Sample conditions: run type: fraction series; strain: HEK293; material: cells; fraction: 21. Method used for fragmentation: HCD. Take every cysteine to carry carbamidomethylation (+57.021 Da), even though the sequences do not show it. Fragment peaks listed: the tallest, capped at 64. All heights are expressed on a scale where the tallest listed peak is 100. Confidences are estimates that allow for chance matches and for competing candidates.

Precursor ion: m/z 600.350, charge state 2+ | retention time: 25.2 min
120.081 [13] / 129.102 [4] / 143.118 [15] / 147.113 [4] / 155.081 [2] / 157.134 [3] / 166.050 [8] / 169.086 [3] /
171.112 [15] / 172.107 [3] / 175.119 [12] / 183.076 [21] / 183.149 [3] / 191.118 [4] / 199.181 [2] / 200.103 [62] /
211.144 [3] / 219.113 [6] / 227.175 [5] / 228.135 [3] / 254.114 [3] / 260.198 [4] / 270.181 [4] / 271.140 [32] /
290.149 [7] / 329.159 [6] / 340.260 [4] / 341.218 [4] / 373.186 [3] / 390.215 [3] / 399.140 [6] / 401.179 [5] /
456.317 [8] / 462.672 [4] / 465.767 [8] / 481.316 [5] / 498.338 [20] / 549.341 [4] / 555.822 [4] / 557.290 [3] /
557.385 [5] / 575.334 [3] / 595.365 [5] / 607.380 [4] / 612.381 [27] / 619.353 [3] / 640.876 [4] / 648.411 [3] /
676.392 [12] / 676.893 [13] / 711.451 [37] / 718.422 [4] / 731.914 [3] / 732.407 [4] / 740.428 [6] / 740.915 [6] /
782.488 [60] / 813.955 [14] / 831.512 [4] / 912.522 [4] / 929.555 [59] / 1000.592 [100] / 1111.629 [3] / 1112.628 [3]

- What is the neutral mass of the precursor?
  Taking the proton mass 1.00728 off the m/z and then multiplying by 2 gives 1198.685 Da.

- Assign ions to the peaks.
  175.119 → y1 +R
498.338 → y4 +PLL
612.381 → y5 +N
711.451 → y6 +V
782.488 → y7 +A
929.555 → y8 +F
1000.592 → y9 +A
200.103 → b2 +AQ
271.140 → b3 +A
481.316 → y4-NH3
912.522 → y8-NH3
1111.629 → y10-NH3
183.076 → b2-NH3
254.114 → b3-NH3
401.179 → b4-NH3
172.107 → a2
143.118 → internal-AV-CO
171.112 → internal-AV
183.149 → internal-PL-CO
191.118 → internal-AF-CO
199.181 → internal-LL-CO
211.144 → internal-PL
219.113 → internal-AF
227.175 → internal-LL
290.149 → internal-AFA
120.081 → imm F
1112.628 → y10-NH3 iso1

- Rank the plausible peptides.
  AQAFAVNPLLR (0.99)

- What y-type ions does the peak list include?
  y1, y4, y5, y6, y7, y8 and y9.

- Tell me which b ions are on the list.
  b2 and b3.

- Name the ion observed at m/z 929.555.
  The peak at m/z 929.555 is the ion y8, which here means the last 8 residues (FAVNPLLR), charge 1+.

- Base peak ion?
  m/z 1000.592: y9, the last 9 residues (AFAVNPLLR), charge 1+.